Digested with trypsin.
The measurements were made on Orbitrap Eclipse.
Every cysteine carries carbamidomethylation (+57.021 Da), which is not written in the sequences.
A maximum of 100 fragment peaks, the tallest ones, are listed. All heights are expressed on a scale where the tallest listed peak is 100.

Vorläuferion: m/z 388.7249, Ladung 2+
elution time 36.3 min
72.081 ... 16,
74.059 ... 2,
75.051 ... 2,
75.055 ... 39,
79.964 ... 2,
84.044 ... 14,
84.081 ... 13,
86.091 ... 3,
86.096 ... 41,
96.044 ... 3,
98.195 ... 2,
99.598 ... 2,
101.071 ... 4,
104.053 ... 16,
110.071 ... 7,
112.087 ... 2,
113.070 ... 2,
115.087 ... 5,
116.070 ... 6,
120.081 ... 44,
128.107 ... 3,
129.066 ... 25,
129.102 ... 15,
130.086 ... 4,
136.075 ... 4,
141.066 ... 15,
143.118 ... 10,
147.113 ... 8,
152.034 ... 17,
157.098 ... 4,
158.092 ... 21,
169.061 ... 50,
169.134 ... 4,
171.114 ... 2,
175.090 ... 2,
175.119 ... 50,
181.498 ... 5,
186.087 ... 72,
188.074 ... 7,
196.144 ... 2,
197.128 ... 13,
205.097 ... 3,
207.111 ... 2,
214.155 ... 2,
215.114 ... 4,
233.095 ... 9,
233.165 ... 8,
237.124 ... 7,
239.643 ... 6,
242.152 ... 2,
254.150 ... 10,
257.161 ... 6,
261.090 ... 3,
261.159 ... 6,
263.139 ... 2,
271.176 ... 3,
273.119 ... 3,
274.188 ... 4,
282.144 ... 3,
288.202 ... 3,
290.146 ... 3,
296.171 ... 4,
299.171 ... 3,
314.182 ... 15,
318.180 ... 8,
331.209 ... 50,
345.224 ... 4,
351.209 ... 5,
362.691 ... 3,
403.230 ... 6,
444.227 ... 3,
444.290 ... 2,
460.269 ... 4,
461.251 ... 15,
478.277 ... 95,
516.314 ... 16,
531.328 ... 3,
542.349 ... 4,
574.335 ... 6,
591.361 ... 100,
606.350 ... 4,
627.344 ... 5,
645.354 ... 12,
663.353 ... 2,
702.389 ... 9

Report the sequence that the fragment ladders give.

Neutral mass 775.435 Da (precursor m/z 388.7249, 2+).

With water plus a proton (19.018) as the starting point, the y ladder from the C-terminus reads:
y1 175.119: +156.101 = R
y2 274.188: +99.069 = V
y3 331.209: +57.021 = G
y4 478.277: +147.068 = F
y5 591.361: +113.084 = L/I
Last y ion to whole peptide (MH+): 185.08 = a mass that would fit A + N, or G + Q

Series: b; read from: N-terminus; start: a proton (1.007):
b2 186.087: +185.080 = a mass that would fit A + N, or G + Q
b3 299.171: +113.084 = L/I

Together the steps give [gap 185.080]LFGVR, with each open stretch written as its mass. Leu and Ile weigh the same, so both are written L.

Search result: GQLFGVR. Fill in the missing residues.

Gap 185.080 -> GQ (185.080)
The peptide's calculated mass is 775.434 Da.

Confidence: 0.99
Fragment assignments: y1 175.119; y2 274.188; y3 331.209; y4 478.277; y4(2+) 239.643; y5 591.361; b2 186.087; b3 299.171; y2-17 257.161; y3-17 314.182; y4-18 460.269; y4-17 461.251; y5-17 574.335; y6-17 702.389; b2-17 169.061; b3-17 282.144; a2 158.092; a3 271.176; int GV-28 129.102; int GV 157.098; int FG 205.097; int LF-28 233.165; int LF 261.159; int LFG 318.180; immonium V 72.081; immonium Q-17 84.044; immonium L/I 86.096; immonium Q 101.071; immonium R-17 112.087; immonium F 120.081